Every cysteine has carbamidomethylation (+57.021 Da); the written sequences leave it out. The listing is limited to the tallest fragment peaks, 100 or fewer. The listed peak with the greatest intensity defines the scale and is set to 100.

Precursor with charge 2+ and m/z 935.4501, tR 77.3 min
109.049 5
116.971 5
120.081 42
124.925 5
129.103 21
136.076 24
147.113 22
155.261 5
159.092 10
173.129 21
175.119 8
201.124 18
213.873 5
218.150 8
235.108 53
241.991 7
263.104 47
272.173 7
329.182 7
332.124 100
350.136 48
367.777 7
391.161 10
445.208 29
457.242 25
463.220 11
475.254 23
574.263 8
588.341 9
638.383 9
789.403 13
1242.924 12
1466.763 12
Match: DFSLVENFENSIEQAK
P(correct): 0.99
Mods: none
Formula: C82H124N20O30
Precursor mass error: +3.4 ppm
Explained intensity: 77%
Bond coverage: 8 of 15
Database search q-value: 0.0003
Annotated peaks:
332.124	b3-H2O
235.108	a2
350.136	b3
263.104	b2
120.081	Imm-F
445.208	b4-H2O
457.242	y4-H2O
475.254	y4
147.113	y1
129.103	y1-H2O
201.124	y2-NH3
789.403	y7
463.220	b4
391.161	internal ENF
588.341	y5
218.150	y2
329.182	y3-NH3

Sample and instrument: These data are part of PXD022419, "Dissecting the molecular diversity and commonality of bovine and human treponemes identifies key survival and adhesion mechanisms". Conditions of this sample: material: cell pellet. Enzyme used for proteolysis: trypsin. What were the spectra measured on? Q Exactive.